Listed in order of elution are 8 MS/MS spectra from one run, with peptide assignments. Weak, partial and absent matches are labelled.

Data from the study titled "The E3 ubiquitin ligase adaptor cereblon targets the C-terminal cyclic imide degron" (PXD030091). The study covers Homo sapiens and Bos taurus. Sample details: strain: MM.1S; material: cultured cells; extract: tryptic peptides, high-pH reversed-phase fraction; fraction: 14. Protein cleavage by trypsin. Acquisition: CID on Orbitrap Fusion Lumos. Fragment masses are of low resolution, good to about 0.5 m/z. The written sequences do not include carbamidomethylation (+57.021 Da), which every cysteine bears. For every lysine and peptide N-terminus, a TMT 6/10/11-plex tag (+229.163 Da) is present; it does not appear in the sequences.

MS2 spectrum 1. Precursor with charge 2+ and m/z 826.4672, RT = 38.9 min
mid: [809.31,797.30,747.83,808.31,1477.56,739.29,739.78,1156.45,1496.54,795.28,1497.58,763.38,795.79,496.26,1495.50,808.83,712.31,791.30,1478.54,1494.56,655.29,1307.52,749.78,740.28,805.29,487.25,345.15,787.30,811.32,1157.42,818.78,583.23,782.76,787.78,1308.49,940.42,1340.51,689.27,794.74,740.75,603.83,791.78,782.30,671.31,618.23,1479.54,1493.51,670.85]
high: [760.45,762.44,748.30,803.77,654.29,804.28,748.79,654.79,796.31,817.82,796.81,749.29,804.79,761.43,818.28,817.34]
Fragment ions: 654.29 (y9++) | 817.82 (precursor-H2O++) | 818.28 (precursor-NH3++) | 1156.45 (b6) | 496.26 (y4) | 712.31 (y6) | 1307.52 (y9) | 345.15 (b1) | 1157.42 (b6 M+1) | 583.23 (b3) | 1308.49 (y9 M+1) | 940.42 (b4) | 603.83 (y8++) | 670.85 (b8++)
Rank 1: DTHKSEIAHR
Confidence: 90%
Alternative assignments: nothing close
Share of listed intensity explained: 17% | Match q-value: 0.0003 | Order not fixed by the main ion series: S5-E6, I7-A8, H9-R10

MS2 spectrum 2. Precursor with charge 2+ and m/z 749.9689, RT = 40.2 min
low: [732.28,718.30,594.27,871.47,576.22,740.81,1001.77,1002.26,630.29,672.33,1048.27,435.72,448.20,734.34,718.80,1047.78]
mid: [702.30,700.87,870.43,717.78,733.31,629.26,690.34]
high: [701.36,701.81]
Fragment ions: 870.43 (y3) | 733.31 (y2) | 629.26 (b4) | 871.47 (y3 M+1) | 630.29 (b4 M+1) | 734.34 (y2 M+1)
Rank 1: NVADHKK
Confidence: 90%
Alternative assignments: nothing close
Share of listed intensity explained: 10% | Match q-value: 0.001 | Order not fixed by the main ion series: N1-D4

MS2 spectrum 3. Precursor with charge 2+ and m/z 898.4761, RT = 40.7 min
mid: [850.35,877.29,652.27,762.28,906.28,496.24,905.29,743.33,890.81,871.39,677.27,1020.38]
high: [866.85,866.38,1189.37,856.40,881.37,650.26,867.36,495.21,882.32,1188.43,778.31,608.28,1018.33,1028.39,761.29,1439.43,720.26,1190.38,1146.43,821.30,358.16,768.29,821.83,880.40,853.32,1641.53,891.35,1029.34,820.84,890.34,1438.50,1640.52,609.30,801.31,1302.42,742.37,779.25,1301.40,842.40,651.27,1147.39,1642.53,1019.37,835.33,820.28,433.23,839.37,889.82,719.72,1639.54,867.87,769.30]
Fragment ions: 650.26 (y4) | 495.21 (b2) | 1188.43 (y8) | 778.31 (y5) | 608.28 (b3) | 1018.33 (b6) | 1028.39 (y7) | 720.26 (y10++) | 1146.43 (b7) | 358.16 (b1) | 768.29 (b4) | 891.35 (y6) | 1029.34 (y7 M+1) | 890.34 (precursor-NH3++) | 1438.50 (y10) | 779.25 (y5 M+1) | 1147.39 (b7 M+1) | 1019.37 (b6 M+1) | 433.23 (y2) | 769.30 (b4 M+1) | 496.24 (b2 M+1) | 905.29 (b5)
Rank 1: QHICHIQGCGK
Confidence: 99%
Alternative assignments: nothing close
Share of listed intensity explained: 35% | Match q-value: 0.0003 | Order not fixed by the main ion series: G8-C9, G10-K11

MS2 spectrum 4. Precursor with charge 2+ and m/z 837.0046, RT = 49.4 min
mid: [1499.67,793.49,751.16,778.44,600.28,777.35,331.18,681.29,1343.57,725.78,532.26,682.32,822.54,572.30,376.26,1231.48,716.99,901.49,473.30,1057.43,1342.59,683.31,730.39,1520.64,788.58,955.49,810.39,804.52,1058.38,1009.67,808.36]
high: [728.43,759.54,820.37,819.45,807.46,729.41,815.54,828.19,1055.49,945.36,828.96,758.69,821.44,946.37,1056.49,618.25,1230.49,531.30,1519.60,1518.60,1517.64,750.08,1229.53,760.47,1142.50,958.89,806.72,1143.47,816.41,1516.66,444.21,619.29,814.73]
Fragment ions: 728.43 (y4) | 828.19 (precursor-H2O++) | 1055.49 (y7) | 945.36 (b7) | 1056.49 (y7 M+1) | 618.25 (b4) | 531.30 (b3) | 1229.53 (y9) | 1142.50 (y8) | 444.21 (b2) | 600.28 (b4-H2O) | 331.18 (b1) | 532.26 (y2) | 1342.59 (y10)
Rank 1: TLSSPTEPVKR
Confidence: 99%
Alternative assignments: nothing close
Share of listed intensity explained: 28% | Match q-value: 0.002 | Order not fixed by the main ion series: P5-E7, P8-V9, K10-R11

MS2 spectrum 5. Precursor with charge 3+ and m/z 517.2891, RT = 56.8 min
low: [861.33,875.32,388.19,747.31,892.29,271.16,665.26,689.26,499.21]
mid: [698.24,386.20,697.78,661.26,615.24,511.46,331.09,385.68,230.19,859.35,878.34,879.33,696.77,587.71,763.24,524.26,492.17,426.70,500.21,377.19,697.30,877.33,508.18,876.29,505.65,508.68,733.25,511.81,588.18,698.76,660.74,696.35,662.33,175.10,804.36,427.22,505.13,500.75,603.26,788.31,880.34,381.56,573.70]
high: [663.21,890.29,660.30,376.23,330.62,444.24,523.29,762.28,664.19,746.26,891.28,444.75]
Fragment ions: 663.21 (b4) | 890.29 (b6) | 660.30 (y3) | 376.23 (y1) | 330.62 (y3++) | 444.24 (y5++) | 523.29 (y2) | 762.28 (b5) | 664.19 (b4 M+1) | 891.28 (b6 M+1) | 511.46 (precursor-H2O+++) | 763.24 (b5 M+1) | 524.26 (y2 M+1) | 588.18 (b8++) | 788.31 (y4) | 381.56 (b5++)
Rank 1: FGNDVQHFK
Confidence: 90%
Alternative assignments: nothing close
Share of listed intensity explained: 53% | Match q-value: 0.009 | Order not fixed by the main ion series: F1-D4

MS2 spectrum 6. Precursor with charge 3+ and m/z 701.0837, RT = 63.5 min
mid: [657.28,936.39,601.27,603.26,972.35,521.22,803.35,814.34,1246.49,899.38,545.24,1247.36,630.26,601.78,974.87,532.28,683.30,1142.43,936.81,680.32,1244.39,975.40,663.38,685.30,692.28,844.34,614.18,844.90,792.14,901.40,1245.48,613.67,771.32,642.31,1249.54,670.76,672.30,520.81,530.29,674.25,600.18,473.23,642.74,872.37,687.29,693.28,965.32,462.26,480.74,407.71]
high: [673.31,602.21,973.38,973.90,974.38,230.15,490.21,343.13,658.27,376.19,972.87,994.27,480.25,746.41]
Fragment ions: 602.21 (y8++) | 376.19 (y1) | 480.25 (y6++) | 657.28 (b5) | 803.35 (y5) | 899.38 (b7) | 1142.43 (b9) | 844.34 (y13++) | 901.40 (y14++) | 473.23 (a3) | 687.29 (y4-NH3)
Rank 1: ALSGVLEQDRVQSLK
Confidence: 55%
Alternative assignments: something else (confidence 45%)

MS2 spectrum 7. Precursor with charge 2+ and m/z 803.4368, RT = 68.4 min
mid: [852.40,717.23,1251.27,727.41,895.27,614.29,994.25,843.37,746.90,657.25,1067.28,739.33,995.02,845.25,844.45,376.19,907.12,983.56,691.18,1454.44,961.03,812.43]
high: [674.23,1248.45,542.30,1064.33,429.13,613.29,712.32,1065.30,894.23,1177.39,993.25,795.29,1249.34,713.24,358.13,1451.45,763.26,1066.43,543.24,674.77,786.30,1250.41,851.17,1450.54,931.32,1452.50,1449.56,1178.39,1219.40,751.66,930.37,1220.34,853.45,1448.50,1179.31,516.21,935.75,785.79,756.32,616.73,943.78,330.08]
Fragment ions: 1248.45 (y11) | 542.30 (b3) | 1064.33 (y9) | 429.13 (b2) | 613.29 (b4) | 712.32 (b5) | 1065.30 (y9 M+1) | 894.23 (y7) | 1177.39 (y10) | 993.25 (y8) | 795.29 (precursor-NH3++) | 1249.34 (y11 M+1) | 358.13 (b1) | 763.26 (y6) | 543.24 (b3 M+1) | 1178.39 (y10 M+1) | 1219.40 (b9) | 930.37 (b7) | 1220.34 (b9 M+1) | 516.21 (y4) | 330.08 (a1) | 895.27 (y7 M+1) | 614.29 (b4 M+1) | 994.25 (y8 M+1) | 843.37 (b6)
Rank 1: QALAVMSCEVLR
Confidence: 99%
Alternative assignments: nothing close
Share of listed intensity explained: 54% | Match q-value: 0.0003 | Order not fixed by the main ion series: V10-R12

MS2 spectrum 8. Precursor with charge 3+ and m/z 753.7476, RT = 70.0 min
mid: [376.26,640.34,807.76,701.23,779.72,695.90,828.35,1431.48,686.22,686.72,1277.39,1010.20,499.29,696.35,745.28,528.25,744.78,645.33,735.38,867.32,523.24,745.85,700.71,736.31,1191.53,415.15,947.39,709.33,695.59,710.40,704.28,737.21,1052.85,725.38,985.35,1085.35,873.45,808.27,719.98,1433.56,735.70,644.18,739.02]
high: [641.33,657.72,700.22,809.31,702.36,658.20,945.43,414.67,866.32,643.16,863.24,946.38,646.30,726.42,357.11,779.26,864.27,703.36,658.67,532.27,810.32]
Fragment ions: nothing assigned
Rank 1: no peptide assigned